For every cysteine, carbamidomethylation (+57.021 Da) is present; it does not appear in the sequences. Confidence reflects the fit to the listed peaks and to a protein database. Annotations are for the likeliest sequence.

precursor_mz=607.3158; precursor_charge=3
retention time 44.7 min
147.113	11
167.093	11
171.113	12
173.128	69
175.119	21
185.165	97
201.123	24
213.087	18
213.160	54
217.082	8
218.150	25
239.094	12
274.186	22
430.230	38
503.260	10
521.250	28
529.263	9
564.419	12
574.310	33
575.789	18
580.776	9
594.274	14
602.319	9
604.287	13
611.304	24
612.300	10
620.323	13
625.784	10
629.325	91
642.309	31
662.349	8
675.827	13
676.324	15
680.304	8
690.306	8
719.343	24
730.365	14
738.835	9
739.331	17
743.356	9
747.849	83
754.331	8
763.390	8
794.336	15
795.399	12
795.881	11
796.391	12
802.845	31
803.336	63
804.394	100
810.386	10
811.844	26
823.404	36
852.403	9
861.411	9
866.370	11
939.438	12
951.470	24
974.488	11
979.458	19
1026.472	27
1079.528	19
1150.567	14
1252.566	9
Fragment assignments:
mz,ion
804.394,y15^2
185.165,a2
747.849,y14^2
213.160,b2
823.404,y7
719.343,y13^2
951.470,y8
611.304,y11^2
1079.528,y9
575.789,y10^2
739.331,y14-NH3^2
676.324,y12^2 isotope
1150.567,y10
675.827,y12^2
795.399,y15-H2O^2
795.881,y15-NH3^2
Peptide: VILGSEAAQQHPEEVRG (0.99)
Chemical formula: C77H126N24O27
Mass error: +1.7 ppm
Explained intensity: 38%
Bond coverage: 9 of 16
Protein match: Dipeptidyl peptidase 3 (DPP3, Q9NY33)
Position in protein: 126-142
Taxon: Homo sapiens
Measured neutral mass: 1818.926 Da

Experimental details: The material is from Homo sapiens. Conditions of this sample: strain: NB4; material: cells; medium: RPMI-1640; method: label-free nanoLC-MS/MS, Q Exactive, Top10 HCD. Precursors were fragmented using HCD.